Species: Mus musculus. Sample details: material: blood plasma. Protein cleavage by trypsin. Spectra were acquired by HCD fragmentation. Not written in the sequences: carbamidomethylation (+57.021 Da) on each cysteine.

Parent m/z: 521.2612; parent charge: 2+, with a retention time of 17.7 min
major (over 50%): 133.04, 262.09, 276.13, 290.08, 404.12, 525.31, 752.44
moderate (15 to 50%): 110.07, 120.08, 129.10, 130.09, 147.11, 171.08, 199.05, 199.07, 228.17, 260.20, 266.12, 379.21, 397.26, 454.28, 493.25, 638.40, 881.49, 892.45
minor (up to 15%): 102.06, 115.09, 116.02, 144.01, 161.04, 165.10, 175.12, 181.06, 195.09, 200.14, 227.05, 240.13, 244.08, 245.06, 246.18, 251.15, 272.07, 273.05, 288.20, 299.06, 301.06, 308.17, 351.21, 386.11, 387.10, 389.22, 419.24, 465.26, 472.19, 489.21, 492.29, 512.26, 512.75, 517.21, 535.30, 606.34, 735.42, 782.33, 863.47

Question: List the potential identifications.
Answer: CENIAGHLK [firm]

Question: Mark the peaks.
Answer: {"y1": 147.11, "y2": 260.20, "y3": 397.26, "y4": 454.28, "y5": 525.31, "y6": 638.40, "y7": 752.44, "y8": 881.49, "b2": 290.08, "b3": 404.12, "b4": 517.21, "b7": 782.33, "y1-H2O": 129.10, "y1-NH3": 130.09, "y7-NH3": 735.42, "y8-H2O": 863.47, "b2-H2O": 272.07, "b3-H2O": 386.11, "b3-NH3": 387.10, "a1": 133.04, "a2": 262.09, "a4": 489.21, "precursor-H2O^2": 512.26, "precursor-NH3^2": 512.75, "internal GH": 195.09, "internal HL": 251.15, "internal AGH": 266.12, "internal GHL": 308.17, "internal IAGH": 379.21, "imm. E": 102.06, "imm. H": 110.07}